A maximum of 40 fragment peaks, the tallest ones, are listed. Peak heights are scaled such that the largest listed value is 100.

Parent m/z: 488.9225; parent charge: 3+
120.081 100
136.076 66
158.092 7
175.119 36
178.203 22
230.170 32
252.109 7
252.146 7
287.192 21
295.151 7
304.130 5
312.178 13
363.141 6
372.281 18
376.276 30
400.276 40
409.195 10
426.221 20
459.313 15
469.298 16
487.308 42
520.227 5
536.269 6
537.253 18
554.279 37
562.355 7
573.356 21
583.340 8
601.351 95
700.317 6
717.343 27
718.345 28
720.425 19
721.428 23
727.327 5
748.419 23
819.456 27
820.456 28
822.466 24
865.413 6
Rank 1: [+229.1629]-GLSNFYQNHR
Match confidence: confident
Modifications: a TMT 6/10/11-plex tag on the N-terminus | Calculated monoisotopic mass: 1463.7473 Da | Matched intensity: 76% | Bond coverage: 9 of 9 | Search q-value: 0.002 | Protein's organism: Mus musculus | Peptide ends: one end was not made by the enzyme
What each peak is: immonium F 120.081 | b4+ 601.351 | immonium Y 136.076 | b3+ 487.308 | b2+ 400.276 | y4+ 554.279 | y1+ 175.119 | whole tag 230.170 | y5+ 717.343 | b5+ 748.419 | b1+ 287.192 | a4+ 573.356 | y3+ 426.221 | a5+ 720.425 | y4-NH3+ 537.253 | a2+ 372.281 | b3-H2O+ 469.298 | a3+ 459.313 | y2+ 312.178 | y3-NH3+ 409.195 | b4-H2O+ 583.340 | y2-NH3+ 295.151 | y1-NH3+ 158.092 | internal NH 252.109 | y4-H2O+ 536.269 | y5-NH3+ 700.317

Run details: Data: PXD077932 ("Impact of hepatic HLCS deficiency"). Species: Mus musculus. Conditions of this sample: run type: fraction series; material: liver; genotype: Hlcs floxed; time: 24 h fasted; tmt mix: eGFP-injected control and iCre-injected Hlcs liver knockout; fraction: 5. The protein sample was treated with trypsin for digestion. Recorded with HCD fragmentation (instrument: Orbitrap Fusion Lumos).